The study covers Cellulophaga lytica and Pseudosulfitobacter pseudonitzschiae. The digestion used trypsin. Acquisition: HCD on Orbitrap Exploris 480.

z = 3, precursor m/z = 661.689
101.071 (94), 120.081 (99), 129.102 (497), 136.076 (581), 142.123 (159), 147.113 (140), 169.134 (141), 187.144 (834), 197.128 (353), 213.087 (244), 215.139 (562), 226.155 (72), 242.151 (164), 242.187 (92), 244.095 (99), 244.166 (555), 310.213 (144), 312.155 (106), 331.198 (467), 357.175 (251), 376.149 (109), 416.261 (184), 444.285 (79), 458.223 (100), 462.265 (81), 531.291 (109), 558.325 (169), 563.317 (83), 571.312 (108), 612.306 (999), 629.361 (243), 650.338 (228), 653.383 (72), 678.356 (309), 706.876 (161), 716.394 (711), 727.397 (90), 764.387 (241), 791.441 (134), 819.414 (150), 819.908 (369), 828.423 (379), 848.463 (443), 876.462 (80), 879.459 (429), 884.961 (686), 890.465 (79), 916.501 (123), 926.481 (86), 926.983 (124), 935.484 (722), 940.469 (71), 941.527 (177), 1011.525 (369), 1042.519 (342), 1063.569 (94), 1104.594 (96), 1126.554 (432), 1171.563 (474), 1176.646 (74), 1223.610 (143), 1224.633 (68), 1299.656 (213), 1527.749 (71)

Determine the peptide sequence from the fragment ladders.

For the precursor at m/z 661.689 in charge state 3+, the neutral mass is 1982.045 Da.

The y series goes from the C-terminus, and its starting value is water plus a proton (19.018):
y1 147.113: +128.095 = K
y2 244.166: +97.053 = P
y3 331.198: +87.032 = S
y4 444.285: +113.087 = L/I
y5 558.325: +114.040 = N
y6 629.361: +71.036 = A
y7 716.394: +87.033 = S
y8 879.459: +163.065 = Y
y9 1042.519: +163.060 = Y
y10 1171.563: +129.044 = E
y11 1299.656: +128.093 = K
Remaining mass between the last y ion and MH+: 683.40 = unidentified residues

With a proton (1.007) as the starting point, the b ladder from the N-terminus reads:
b2 215.139: +214.132 = a gap that may be L/I + T (this step gives no order)
b 571.312: +356.173 = unidentified residues
b 941.527: +370.215 = unidentified residues
b 1104.594: +163.067 = Y

Given the precursor mass, the b ion at 571.312 and the y ion at 1299.656 break bonds that are 113.09 apart: L/I

Partial sequence: [214.132][356.173]LKEYYSANLSPK. L = Leu or Ile.

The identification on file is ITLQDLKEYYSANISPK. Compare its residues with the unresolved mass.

Gap 214.132 -> IT (214.132)
Gap 356.173 -> LQD (356.170)
Peptide mass: 1982.036 Da (calculated).

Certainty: 0.99
Peak annotations: 187.144: a2+ | 935.484: y16++ | 716.394: y7+ | 884.961: y15++ | 136.076: imm. Y | 215.139: b2+ | 244.166: y2+ | 129.102: y1-H2O+ | 1171.563: y10+ | 331.198: y3+ | 879.459: y8+ | 828.423: y14++ | 819.908: y14-NH3++ | 197.128: b2-H2O+ | 1042.519: y9+ | 357.175: LQD internal | 629.361: y6+ | 764.387: y13++ | 650.338: y11++ | 1299.656: y11+ | 941.527: b8+ | 558.325: y5+ | 242.151: LQ internal | 706.876: y12++ | 819.414: y14-H2O++ | 310.213: b3-H2O+ | 147.113: y1+ | 926.983: y16-H2O++ 13C | 571.312: b5+ | 458.223: TLQD internal | 244.095: QD internal | 1104.594: b9+ | 101.071: imm. Q | 242.187: LK internal | 926.481: y16-H2O++ | 462.265: b8-H2O++ | 444.285: y4+ | 226.155: y2-H2O+